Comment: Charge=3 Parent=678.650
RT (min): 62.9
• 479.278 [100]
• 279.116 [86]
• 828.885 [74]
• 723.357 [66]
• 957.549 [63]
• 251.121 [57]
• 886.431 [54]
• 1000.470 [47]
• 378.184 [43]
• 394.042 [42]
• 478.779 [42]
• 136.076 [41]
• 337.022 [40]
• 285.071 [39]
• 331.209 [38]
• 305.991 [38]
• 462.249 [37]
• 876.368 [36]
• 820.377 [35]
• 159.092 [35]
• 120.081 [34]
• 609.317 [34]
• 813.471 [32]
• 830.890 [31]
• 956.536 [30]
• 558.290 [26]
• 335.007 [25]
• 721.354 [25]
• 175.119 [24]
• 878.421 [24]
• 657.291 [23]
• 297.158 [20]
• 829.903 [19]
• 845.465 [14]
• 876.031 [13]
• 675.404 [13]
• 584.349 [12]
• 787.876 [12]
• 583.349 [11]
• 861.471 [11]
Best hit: FMVPAQSSWNYNFMGVR
Probability: 99%
Modifications: none
Share of listed intensity explained: 52%
Fragment assignments:
120.081,Imm-F
136.076,Imm-Y
159.092,Imm-W
175.119,y1
251.121,a2
279.116,b2
297.158,internal-PAQ
331.209,y3
378.184,b3
462.249,y4
609.317,y5
723.357,y6
820.377,y14-NH3^2+
828.885,y14^2+
878.421,y15^2+
886.431,y7
1000.470,y8

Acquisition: Material from Homo sapiens was analysed. The data were collected using HCD fragmentation.